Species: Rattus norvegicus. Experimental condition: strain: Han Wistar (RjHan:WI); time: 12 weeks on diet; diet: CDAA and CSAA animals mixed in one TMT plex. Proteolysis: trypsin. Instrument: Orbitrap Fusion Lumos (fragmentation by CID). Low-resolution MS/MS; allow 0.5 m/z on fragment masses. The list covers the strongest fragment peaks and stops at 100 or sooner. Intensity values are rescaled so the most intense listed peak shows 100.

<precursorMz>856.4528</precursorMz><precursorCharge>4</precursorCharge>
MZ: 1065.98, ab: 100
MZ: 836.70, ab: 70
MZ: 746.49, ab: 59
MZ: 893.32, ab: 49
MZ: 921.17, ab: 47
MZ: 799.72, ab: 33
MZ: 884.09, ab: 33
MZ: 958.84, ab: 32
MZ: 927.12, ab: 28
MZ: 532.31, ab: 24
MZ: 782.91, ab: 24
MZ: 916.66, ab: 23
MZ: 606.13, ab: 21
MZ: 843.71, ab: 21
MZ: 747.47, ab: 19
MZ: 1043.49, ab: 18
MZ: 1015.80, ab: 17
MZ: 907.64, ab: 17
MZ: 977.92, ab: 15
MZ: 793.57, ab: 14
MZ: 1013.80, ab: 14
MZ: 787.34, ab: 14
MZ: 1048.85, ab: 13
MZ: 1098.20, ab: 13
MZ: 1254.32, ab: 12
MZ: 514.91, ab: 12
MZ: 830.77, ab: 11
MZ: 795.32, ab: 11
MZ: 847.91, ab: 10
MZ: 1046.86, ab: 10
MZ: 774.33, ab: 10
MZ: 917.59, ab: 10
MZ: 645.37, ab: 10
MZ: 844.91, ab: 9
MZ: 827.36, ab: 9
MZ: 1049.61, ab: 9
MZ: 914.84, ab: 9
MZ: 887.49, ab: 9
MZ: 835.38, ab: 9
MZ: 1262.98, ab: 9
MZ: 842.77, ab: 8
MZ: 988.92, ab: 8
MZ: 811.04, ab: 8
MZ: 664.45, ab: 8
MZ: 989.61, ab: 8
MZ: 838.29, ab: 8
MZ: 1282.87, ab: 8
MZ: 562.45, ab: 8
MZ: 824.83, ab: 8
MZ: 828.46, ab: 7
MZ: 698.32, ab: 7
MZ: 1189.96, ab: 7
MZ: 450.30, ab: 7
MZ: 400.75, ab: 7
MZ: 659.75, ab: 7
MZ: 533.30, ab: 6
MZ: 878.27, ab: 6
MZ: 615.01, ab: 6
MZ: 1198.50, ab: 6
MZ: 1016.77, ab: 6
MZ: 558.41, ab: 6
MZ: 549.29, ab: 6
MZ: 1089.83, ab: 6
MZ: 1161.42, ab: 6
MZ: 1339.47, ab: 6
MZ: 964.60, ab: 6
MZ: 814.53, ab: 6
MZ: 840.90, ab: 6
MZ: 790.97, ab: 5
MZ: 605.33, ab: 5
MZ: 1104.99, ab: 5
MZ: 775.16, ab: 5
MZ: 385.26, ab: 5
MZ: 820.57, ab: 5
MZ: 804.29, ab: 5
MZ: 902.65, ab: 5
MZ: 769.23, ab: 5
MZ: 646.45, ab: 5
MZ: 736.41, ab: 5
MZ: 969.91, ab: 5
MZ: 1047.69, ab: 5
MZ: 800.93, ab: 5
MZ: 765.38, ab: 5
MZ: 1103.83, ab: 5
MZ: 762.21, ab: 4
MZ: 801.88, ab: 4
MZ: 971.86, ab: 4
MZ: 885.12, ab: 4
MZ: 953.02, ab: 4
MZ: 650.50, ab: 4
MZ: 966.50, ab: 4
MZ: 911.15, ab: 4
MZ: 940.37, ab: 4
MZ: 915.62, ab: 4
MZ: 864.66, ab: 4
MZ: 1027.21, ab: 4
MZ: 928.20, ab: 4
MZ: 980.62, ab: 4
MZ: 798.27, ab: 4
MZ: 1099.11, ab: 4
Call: [TMT6plex]-FAHTNVESLVK[TMT6plex]EYDDNGEGITIFRPL - high, 99%
Molecular formula: C149[13C]8H242N36[15N]2O47
Monoisotopic mass: 3421.7924 Da
Precursor error: -3.0 ppm
Fragment assignments: 385.26 [y3+], 514.91 [b7++], 532.31 [y4+], 533.30 [y4+ M+1], 645.37 [y5+], 646.45 [y5+ M+1], 664.45 [b10++], 746.49 [y6+], 747.47 [y6+ M+1], 836.70 [b18+++], 893.32 [b20+++], 907.64 [b12++], 916.66 [y8+], 917.59 [y8+ M+1], 927.12 [b21+++], 988.92 [b13++], 1013.80 [b23+++], 1046.86 [b14++], 1048.85 [y16++], 1065.98 [b24+++], 1098.20 [y17++ or b25+++], 1254.32 [b18++], 1262.98 [y20++], 1282.87 [b19++]